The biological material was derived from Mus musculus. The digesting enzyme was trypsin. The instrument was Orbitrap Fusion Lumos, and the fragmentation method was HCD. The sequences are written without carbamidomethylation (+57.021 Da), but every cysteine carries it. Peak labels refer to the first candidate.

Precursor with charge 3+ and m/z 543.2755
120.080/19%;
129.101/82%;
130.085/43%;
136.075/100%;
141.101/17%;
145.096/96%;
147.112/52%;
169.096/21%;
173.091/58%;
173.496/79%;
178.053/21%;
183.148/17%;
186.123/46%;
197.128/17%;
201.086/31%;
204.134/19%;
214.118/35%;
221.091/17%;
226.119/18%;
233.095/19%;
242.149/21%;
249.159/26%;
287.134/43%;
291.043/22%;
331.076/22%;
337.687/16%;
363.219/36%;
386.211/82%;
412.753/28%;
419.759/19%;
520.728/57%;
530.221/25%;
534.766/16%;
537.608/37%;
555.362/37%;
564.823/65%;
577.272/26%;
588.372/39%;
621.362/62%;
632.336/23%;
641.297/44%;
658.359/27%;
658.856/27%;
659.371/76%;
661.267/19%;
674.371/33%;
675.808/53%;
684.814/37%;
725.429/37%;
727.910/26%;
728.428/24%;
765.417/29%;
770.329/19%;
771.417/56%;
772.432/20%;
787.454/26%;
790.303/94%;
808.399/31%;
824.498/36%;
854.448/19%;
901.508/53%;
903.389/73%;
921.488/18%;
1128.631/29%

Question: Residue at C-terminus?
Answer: Lysine, i.e. K.

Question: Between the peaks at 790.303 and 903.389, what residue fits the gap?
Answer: With a residue mass of 113.084, leucine or isoleucine (L/I) matches the gap of 113.086.

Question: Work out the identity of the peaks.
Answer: y1 +K = 147.112, y5 = 588.372, y6 +H = 725.429, y6++ = 363.219, y7++ +I = 419.759, b4 = 530.221, b5 +M = 661.267, b6 +E = 790.303, b7 +I = 903.389, b8++ +H = 520.728, b9++ +L = 577.272, b10++ +Q = 641.297, b11++ +S = 684.814, y1-H2O = 129.101, y1-NH3 = 130.085, b11-H2O++ = 675.808

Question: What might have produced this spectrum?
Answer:
- ERDEMEIHLQSLK	secure

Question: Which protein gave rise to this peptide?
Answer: Golgin subfamily A member 3 (Golga3, P55937), residues 924 to 936.

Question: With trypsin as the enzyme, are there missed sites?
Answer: The peptide has 1, after R2.

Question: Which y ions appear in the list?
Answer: y1, y5, y6 and y7.

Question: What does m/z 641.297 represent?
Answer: The peak at m/z 641.297 is b10++: the first 10 residues (ERDEMEIHLQ), charge 2+.